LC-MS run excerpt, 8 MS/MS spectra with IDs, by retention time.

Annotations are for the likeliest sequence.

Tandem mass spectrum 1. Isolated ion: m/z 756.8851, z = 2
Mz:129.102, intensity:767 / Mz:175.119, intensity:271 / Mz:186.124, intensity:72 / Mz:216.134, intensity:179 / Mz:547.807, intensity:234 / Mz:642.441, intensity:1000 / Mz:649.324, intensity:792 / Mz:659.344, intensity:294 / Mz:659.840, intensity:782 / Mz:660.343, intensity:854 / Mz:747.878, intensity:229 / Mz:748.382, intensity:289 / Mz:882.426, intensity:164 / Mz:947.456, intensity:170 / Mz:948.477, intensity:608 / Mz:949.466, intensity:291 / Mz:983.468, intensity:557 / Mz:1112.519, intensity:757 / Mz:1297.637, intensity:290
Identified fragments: 175.12: y1; 186.12: int KG; 216.13: b2; 649.32: y12(2+); 747.88: precursor-18(2+); 748.38: precursor-17(2+); 882.43: y8; 948.48: b9; 983.47: y9; 1112.52: y10; 1297.64: y12
Suggested sequence: SKGKETTSEGAVYR
Probability: 0.90
Source protein: DNA ligase (ligA, Q88F25)
Protein positions: 422-435

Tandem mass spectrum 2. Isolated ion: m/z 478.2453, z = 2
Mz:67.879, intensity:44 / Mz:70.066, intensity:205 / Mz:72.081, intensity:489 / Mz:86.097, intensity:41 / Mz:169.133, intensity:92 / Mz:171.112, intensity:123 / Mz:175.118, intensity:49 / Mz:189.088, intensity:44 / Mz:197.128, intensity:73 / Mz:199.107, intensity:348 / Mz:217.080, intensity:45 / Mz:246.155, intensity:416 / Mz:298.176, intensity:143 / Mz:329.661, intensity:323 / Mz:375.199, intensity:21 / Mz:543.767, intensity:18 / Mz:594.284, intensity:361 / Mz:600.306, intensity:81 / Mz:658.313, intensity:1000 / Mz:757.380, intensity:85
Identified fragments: 70.07: imm(P); 72.08: imm(V); 169.13: int PV-28; 171.11: a2; 175.12: y1; 197.13: int PV; 199.11: b2; 298.18: b3; 329.66: y6(2+); 375.20: y3; 658.31: y6; 757.38: y7
Suggested sequence: TPVPADAER
Probability: 0.98
Source protein: Acetyltransferase, GNAT family (PP_2583, Q88JR6)
Protein positions: 31-39

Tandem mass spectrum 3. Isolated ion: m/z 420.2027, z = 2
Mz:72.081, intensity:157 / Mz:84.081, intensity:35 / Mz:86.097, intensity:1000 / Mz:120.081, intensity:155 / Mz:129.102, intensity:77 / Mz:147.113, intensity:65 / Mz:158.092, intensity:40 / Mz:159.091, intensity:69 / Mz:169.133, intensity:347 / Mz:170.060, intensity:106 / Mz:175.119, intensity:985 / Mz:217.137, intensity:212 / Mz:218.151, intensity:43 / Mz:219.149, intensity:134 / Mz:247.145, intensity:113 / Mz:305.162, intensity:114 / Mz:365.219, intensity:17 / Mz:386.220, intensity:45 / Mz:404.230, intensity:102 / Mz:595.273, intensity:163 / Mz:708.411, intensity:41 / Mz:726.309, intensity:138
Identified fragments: 84.08: imm(K-17); 86.10: imm(L/I); 120.08: imm(F); 129.10: y1-18; 147.11: y1; 217.14: a2; 218.15: y2; 365.22: y3; 595.27: y5; 726.31: y6
Suggested sequence: LMDDFAK
Probability: 0.99
Source protein: Catabolite repression control protein (PP_5292, Q88C91)
Protein positions: 125-131

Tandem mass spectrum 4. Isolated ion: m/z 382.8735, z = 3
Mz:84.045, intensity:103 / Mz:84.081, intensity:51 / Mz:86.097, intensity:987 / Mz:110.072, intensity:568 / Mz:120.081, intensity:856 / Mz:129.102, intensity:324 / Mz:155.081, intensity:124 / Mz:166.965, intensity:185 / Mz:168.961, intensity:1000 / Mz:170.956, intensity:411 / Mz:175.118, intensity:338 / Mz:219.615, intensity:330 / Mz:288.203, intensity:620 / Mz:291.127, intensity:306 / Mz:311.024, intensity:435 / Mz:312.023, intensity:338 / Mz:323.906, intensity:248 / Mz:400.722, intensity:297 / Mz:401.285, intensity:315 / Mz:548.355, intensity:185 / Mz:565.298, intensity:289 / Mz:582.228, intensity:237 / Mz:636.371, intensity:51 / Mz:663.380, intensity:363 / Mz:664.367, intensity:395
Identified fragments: 84.05: imm(Q-17); 86.10: imm(L/I); 110.07: imm(H); 120.08: imm(F); 175.12: y1; 288.20: y2; 291.13: b5-18(2+); 400.72: y6(2+); 401.29: y3; 548.36: y4; 582.23: b5-17; 663.38: y5
Suggested sequence: QAFHDFLLR
Probability: 0.99

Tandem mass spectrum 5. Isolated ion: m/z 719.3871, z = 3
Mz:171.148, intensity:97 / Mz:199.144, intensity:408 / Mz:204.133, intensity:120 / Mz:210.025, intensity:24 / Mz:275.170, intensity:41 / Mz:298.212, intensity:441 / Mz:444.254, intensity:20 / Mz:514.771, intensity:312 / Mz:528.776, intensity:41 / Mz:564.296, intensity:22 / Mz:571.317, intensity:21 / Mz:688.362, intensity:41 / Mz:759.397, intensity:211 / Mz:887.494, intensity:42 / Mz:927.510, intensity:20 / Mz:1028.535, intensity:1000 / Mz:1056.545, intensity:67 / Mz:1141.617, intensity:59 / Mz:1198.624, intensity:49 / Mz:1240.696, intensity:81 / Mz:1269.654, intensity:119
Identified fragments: 204.13: y2; 275.17: y3; 444.25: y10(2+); 528.78: b9(2+); 564.30: b10(2+); 688.36: y8; 759.40: y9; 887.49: y10; 927.51: b8; 1056.55: b9; 1198.62: b11; 1269.65: b12
Suggested sequence: VIREVMQAEAAAKAEAAAAAGK
Probability: 0.90
Source protein: Peptidyl-prolyl cis-trans isomerase (fklB-I, Q88Q14)
Protein positions: 64-85

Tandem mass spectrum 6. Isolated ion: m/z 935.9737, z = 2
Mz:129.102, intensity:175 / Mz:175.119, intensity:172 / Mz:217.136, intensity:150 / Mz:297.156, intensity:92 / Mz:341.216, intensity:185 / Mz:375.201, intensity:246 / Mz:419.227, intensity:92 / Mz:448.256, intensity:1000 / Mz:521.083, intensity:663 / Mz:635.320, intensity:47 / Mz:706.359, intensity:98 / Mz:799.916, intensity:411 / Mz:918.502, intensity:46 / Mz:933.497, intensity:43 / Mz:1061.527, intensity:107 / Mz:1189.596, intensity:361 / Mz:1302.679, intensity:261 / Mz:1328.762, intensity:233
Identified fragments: 175.12: y1; 297.16: int PAQ; 635.32: y5; 706.36: y6; 799.92: y14(2+); 933.50: y8; 1061.53: y9; 1189.60: y10; 1302.68: y11
Suggested sequence: GQSPAQLQQNLASMIER
Probability: 0.99
Source protein: Acyl-CoA thioesterase I/protease I/lysophospholipase L1 (tesA, Q88KH2)
Protein positions: 101-117

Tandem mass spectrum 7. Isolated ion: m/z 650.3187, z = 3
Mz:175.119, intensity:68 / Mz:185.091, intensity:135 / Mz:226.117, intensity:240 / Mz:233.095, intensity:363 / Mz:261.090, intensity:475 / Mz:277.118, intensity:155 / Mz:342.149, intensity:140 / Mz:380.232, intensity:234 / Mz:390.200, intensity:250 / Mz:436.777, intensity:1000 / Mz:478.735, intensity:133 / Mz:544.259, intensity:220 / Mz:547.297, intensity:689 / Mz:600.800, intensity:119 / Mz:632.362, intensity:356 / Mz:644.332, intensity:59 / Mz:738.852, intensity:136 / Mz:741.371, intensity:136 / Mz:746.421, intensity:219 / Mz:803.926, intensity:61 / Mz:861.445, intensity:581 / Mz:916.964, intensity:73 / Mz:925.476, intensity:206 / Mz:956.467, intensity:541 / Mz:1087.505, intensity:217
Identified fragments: 175.12: y1; 226.12: int PQ; 233.10: a2; 261.09: b2; 277.12: int FE; 342.15: b3-18; 390.20: int LFE; 478.74: y9(2+); 544.26: y10(2+); 547.30: y4; 600.80: y11(2+); 738.85: y13(2+); 741.37: y6; 956.47: y9; 1087.51: y10
Suggested sequence: EMVLFELMGSAGHPQFR
Probability: 0.99
Source protein: Hydrolase, isochorismatase family (PP_3806, Q88GB8)
Protein positions: 155-171

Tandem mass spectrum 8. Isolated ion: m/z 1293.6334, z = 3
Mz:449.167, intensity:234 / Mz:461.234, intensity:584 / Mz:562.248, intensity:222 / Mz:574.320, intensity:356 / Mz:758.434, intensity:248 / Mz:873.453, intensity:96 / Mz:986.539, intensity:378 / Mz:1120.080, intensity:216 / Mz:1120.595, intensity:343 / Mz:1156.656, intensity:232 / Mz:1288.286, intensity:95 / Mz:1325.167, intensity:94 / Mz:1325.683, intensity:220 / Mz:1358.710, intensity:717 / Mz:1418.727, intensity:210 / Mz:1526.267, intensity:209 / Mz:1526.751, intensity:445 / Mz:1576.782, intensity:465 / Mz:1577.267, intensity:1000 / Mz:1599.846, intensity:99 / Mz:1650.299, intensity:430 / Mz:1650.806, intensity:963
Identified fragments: 449.17: b4-18; 461.23: y4; 562.25: b5-18; 574.32: y5; 758.43: y7; 873.45: y8; 986.54: y9; 1120.08: y21(2+); 1156.66: y11; 1325.17: y25(2+); 1358.71: y13; 1526.27: y29(2+); 1576.78: y30(2+); 1599.85: y15; 1650.30: y31(2+); 1650.81: y31(2+) M+1
Suggested sequence: SEYSLFTSESVSEGHPDKIADQISDAVLDAIIAQDK
Probability: 0.90
Source protein: S-adenosylmethionine synthase (metK, Q88D60)
Protein positions: 2-37

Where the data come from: The sample originates from Pseudomonas putida KT2440. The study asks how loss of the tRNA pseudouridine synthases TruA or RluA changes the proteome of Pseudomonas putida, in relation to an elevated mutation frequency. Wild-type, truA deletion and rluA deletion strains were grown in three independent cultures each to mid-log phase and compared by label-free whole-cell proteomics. Experimental condition: strain: PaW85 (KT2440 isogenic); material: whole cells; genotype: rluA deletion; medium: M9 glucose + casamino acids; time: mid-log phase. The peptides come from proteins digested with trypsin. Mass spectrometer: LTQ Orbitrap XL.